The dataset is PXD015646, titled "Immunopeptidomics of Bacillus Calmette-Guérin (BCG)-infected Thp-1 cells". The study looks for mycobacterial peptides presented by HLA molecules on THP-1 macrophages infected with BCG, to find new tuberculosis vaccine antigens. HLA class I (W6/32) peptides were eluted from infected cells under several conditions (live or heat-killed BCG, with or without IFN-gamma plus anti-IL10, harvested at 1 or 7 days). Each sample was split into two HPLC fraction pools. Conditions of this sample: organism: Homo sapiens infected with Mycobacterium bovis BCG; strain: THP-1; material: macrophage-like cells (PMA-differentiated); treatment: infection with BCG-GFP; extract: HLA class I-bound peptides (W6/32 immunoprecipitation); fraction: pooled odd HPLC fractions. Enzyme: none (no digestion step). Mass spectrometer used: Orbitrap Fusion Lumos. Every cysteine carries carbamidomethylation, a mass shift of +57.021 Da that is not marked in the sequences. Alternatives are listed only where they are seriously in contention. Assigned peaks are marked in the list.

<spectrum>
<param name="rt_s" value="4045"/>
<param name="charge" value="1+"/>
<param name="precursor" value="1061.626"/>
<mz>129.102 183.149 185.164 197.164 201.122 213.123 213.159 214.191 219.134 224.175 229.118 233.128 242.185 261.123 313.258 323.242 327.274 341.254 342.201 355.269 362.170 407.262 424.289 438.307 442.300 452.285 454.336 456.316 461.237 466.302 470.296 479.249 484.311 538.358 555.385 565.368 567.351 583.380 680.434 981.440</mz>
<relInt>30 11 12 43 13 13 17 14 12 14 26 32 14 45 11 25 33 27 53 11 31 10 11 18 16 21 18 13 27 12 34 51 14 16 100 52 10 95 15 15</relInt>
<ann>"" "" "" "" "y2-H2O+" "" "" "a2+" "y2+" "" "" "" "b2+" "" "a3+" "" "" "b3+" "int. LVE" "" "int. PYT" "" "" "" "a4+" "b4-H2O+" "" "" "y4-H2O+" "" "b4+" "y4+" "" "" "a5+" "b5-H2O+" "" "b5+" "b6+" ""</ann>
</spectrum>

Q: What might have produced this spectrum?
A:
1) KLVELPYTV | 99%

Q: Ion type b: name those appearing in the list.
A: b2, b3, b4, b5 and b6.